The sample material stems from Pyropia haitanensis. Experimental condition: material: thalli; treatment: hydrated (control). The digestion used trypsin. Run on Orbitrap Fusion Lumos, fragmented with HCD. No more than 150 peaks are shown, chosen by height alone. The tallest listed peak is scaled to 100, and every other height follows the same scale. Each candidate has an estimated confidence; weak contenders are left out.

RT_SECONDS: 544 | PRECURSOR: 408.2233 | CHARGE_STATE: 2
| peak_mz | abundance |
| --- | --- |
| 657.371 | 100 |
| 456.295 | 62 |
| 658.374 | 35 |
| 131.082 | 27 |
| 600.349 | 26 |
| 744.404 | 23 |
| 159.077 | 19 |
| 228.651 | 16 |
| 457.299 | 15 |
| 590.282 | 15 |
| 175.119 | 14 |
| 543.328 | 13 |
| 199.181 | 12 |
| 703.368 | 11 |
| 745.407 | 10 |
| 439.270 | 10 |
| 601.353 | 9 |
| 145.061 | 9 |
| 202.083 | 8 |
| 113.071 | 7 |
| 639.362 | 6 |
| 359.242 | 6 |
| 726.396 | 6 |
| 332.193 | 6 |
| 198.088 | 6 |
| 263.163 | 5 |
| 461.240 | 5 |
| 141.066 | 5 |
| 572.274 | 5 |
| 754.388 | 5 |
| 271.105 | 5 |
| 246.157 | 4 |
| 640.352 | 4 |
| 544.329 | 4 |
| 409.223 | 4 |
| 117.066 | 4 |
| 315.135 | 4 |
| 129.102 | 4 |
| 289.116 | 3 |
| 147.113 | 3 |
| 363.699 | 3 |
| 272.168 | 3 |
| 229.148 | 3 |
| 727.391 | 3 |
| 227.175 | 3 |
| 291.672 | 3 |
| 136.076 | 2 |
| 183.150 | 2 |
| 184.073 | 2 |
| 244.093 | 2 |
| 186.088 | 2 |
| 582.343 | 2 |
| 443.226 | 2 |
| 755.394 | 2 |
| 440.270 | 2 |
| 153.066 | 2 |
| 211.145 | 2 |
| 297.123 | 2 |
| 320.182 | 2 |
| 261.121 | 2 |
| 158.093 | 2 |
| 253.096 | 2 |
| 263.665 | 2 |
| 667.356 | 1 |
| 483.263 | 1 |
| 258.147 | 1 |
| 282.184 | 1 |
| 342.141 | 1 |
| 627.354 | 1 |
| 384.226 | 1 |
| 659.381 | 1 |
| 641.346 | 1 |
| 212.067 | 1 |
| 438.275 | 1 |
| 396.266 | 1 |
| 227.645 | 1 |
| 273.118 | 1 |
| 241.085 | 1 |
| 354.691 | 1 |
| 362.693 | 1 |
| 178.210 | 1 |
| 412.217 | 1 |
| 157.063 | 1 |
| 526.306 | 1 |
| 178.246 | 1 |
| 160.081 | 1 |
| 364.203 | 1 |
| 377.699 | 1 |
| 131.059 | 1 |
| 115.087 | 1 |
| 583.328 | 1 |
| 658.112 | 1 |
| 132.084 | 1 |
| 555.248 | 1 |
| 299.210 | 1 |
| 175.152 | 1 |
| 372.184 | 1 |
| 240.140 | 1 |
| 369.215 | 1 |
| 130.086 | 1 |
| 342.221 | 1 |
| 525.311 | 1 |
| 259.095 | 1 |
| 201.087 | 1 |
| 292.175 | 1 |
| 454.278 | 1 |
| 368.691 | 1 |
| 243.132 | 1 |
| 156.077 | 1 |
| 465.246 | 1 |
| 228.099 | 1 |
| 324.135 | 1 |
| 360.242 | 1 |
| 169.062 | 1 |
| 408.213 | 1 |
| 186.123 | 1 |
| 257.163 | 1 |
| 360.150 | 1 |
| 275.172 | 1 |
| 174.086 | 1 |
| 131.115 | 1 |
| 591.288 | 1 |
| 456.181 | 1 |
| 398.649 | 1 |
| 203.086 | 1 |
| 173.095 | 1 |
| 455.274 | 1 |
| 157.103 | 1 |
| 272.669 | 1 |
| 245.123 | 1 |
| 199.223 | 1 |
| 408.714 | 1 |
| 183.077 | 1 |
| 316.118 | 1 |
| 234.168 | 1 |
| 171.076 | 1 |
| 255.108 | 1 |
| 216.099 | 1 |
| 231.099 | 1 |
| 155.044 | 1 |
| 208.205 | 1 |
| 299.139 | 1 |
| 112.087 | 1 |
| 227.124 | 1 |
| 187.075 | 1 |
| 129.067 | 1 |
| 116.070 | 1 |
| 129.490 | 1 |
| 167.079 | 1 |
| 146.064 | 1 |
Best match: ASGGSPLAR [0.99]
Molecular formula: C33H58N12O12
Calculated mass: 814.4297 Da
Matched intensity: 73%
Bonds covered: 8 of 8
Precursor neutral mass: 814.432 Da
Order not shown by the fragments: none
Annotated peaks:
imm R-17	112.087
int SG-28	117.066
a2	131.082
a2 M+1	132.084
b2-18	141.066
int SG	145.061
int SG M+1	146.064
y1-17	158.093
b2	159.077
b2 M+1	160.081
y1	175.119
int PL-28	183.150
int SGG-18	184.073
b3-18	198.088
int SGG	202.083
int SGG M+1	203.086
int PL	211.145
b3	216.099
y4^2+	228.651
a4	245.123
y2	246.157
b4-18	255.108
y5-18^2+	263.163
y5-18^2+ M+1	263.665
y5^2+	272.168
y5^2+ M+1	272.669
b4	273.118
int PLA	282.184
int SGGS	289.116
y6-18^2+	291.672
y6-18^2+ M+1	292.175
y7-18^2+	320.182
b5-18	342.141
y3	359.242
b5	360.150
y3 M+1	360.242
y8-18^2+	363.699
y8-18^2+ M+1	364.203
int SPLA	369.215
y4-17	439.270
y4-17 M+1	440.270
y4	456.295
y4 M+1	457.299
y5-17	526.306
y5	543.328
y5 M+1	544.329
y6-18	582.343
y6-17	583.328
y6	600.349
y6 M+1	601.353
y7-18	639.362
y7	657.371
y7 M+1	658.374
y7 M+2	659.381
y8-18	726.396
y8	744.404
y8 M+1	745.407